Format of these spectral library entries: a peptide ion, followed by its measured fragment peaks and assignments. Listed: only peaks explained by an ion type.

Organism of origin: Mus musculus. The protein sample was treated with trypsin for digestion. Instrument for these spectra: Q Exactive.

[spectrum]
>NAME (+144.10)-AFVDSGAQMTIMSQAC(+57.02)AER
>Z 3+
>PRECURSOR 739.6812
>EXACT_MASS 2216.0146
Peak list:
101.071/252 Imm-Q
104.053/288 Imm-M
120.081/425 Imm-F
145.108/684 tag ion
158.092/220 y1-NH3
175.119/999 y1
363.215/208 b2
462.283/263 b3
577.307/448 b4
703.354/287 b6-H2O
792.399/552 b7
821.356/636 y7
920.462/370 b8
952.398/709 y8
1065.485/314 y9
1166.532/215 y10
Chance of being right: 0.99

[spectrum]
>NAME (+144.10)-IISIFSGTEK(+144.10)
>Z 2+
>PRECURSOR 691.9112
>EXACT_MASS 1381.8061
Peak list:
120.081/373 Imm-F
145.108/999 tag ion
230.198/229 a1
258.193/529 b1
274.187/324 y1-NH3
291.215/704 y1
371.277/234 b2
420.258/250 y2
440.299/457 b3-H2O
458.310/354 b3
553.382/225 b4-H2O
578.327/295 y4
665.359/453 y5
812.428/689 y6
1012.544/380 y8
1125.629/293 y9
Chance of being right: 0.99

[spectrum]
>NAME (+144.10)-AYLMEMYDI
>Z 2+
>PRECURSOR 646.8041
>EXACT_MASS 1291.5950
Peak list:
102.055/159 Imm-E
104.053/144 Imm-M
132.102/210 y1
136.076/868 Imm-Y
145.108/119 tag ion
216.146/214 b1
229.118/103 y2-H2O
247.129/179 y2
379.210/409 b2
410.138/137 MYD internal
464.300/343 a3
492.294/999 b3
595.336/165 a4
623.335/296 b4
752.377/694 b5
883.414/110 b6
Chance of being right: 0.99

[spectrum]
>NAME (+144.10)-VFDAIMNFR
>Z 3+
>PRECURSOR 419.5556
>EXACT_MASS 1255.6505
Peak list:
104.053/147 Imm-M
120.081/423 Imm-F
145.108/614 tag ion
158.092/174 y1-NH3
175.119/530 y1
216.182/79 a1
244.177/165 b1
305.160/152 y2-NH3
322.187/109 y2
436.230/346 y3
506.273/999 b3
567.270/619 y4
577.310/337 b4
Chance of being right: 0.99